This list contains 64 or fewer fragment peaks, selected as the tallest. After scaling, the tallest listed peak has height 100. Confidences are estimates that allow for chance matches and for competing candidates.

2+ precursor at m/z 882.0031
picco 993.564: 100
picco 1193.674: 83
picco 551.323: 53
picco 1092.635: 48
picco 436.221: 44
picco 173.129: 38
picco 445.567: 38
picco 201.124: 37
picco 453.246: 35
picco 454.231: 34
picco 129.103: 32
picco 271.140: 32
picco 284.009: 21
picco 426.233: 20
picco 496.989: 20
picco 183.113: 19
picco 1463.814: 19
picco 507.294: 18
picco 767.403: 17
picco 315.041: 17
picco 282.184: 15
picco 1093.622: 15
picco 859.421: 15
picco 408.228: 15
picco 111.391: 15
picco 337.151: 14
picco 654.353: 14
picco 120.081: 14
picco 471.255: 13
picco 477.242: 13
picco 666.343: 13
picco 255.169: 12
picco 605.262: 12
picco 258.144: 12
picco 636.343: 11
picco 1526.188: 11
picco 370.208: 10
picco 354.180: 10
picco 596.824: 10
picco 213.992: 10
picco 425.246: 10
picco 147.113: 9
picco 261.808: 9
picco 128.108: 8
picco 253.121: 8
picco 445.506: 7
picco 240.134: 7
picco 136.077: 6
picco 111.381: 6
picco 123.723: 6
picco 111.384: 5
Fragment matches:
  993.564 y8
  1193.674 y10
  551.323 y4
  1092.635 y9
  173.129 a2
  201.124 b2
  453.246 b5-H2O
  454.231 b5-NH3
  129.103 y1-H2O
  271.140 int(VGN)
  183.113 b2-H2O
  1463.814 y13
  767.403 y6
  282.184 b3-H2O
  654.353 b7-NH3
  120.081 imm. F
  471.255 b5
  666.343 y5
  258.144 y2-H2O
  370.208 int(VGNV)
  147.113 y1
Best candidate: VTVGNVTVIITDFKEK
Estimated probability: 99%
Alternative assignments: none close
PTMs: none
Elemental formula: C80H135N19O25
Calculated mass: 1761.9877 Da
Precursor error: +2.3 ppm
Share of listed intensity explained: 61%
Bond coverage: 10 of 15
From protein: RING1 and YY1-binding protein (RYBP, Q8N488)
Precursor neutral mass: 1761.992 Da

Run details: The sample material stems from Homo sapiens. The spectra were recorded with HCD fragmentation.